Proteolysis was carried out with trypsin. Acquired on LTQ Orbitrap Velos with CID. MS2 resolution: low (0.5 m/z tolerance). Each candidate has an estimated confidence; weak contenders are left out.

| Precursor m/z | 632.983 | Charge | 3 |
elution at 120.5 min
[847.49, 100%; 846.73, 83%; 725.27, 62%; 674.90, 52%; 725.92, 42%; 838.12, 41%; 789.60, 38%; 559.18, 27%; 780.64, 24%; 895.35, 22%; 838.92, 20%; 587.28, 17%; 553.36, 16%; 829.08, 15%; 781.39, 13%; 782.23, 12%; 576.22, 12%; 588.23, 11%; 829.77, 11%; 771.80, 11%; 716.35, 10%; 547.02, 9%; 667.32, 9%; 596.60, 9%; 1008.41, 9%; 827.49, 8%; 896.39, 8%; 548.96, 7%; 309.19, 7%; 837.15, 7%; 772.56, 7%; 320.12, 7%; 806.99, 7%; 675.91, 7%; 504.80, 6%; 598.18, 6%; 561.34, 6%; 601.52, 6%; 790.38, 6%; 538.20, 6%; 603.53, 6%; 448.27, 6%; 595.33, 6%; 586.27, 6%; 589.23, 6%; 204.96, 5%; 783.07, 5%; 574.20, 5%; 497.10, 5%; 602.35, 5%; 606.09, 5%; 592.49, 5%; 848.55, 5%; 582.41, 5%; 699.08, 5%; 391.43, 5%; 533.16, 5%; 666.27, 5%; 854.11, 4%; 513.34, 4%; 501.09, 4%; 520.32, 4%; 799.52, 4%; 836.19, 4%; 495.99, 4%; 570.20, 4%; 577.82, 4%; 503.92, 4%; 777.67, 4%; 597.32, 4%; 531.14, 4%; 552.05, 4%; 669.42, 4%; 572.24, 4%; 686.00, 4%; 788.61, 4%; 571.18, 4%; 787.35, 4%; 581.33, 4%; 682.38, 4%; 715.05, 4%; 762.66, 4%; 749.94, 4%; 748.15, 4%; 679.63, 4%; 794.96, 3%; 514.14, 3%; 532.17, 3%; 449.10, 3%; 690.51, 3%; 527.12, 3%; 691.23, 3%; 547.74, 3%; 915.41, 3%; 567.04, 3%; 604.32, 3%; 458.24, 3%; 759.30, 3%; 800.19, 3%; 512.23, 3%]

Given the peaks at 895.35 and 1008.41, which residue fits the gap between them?
The spacing of 113.06 matches leucine or isoleucine (L/I), whose residue mass is 113.08.

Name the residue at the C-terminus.
It is arginine (R).

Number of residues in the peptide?
Residues: 16.

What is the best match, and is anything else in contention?
#1 GFDQTINLILDESHER[Label:13C(6)15N(4)] (confidence 99%)

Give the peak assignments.
204.96 (b2+) | 320.12 (b3+) | 538.20 (y4+) | 667.32 (y5+) | 674.90 (y11++) | 716.35 (y12-H2O++) | 725.27 (y12++) | 780.64 (y13-H2O++) | 789.60 (y13++) | 846.73 (y14++) | 895.35 (y7+) | 896.39 (y7+ 13C) | 1008.41 (y8+)

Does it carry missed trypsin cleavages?
No missed cleavages.

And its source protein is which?
U6 snRNA-associated Sm-like protein LSm8 (LSM8, O95777), residues 29 to 44.

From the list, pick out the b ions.
b2 and b3.

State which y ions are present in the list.
y4, y5, y7, y8, y11, y12, y13 and y14.